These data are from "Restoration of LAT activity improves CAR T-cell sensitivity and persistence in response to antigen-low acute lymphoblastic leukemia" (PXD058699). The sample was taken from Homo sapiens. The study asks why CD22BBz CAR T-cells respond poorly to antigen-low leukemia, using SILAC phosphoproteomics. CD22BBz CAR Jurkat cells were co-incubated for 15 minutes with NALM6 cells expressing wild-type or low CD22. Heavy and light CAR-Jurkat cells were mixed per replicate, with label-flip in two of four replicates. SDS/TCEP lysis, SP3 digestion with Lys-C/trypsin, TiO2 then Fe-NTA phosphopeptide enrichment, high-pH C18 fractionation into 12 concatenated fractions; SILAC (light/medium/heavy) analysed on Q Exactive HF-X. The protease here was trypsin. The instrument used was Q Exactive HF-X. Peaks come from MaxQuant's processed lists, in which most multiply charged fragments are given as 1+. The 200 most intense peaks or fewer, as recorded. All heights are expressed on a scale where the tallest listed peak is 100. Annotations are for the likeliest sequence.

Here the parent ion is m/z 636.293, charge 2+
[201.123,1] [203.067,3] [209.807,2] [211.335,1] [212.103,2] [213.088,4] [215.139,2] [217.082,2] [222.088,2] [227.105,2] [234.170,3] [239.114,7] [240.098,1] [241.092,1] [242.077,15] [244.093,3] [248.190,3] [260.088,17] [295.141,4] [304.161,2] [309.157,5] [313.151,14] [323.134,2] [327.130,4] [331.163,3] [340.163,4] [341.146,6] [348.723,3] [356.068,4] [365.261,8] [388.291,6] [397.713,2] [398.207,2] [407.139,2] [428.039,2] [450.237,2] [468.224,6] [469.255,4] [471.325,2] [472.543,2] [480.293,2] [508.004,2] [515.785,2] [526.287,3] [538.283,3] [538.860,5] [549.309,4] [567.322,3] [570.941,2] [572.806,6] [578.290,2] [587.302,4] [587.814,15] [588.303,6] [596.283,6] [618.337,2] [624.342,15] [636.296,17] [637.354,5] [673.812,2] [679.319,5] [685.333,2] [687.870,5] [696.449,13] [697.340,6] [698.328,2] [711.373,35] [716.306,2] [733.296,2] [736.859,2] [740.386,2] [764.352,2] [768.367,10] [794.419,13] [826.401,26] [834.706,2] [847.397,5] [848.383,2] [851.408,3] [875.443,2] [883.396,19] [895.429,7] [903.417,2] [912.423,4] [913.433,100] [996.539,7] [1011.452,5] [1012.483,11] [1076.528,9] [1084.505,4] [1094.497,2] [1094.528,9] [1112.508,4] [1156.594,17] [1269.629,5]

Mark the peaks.
y3 +ALR(+6): 365.261
y5 +SD: 567.322
y6 +G: 624.342
y7 +S: 711.373
y8 +D: 826.401
y9 +S: 913.433
b3 +GDS: 260.088
y5-H2O: 549.309
y6-NH3^2: 304.161
y9-H2O: 895.429
b3-H2O: 242.077
b4-H2O: 341.146
p^2: 636.296
internal-DS: 203.067

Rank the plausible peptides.
GDSVSDSGSDALR(+6), probability 0.99

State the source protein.
Programmed cell death protein 4 (PDCD4, Q53EL6), residues 74 to 86.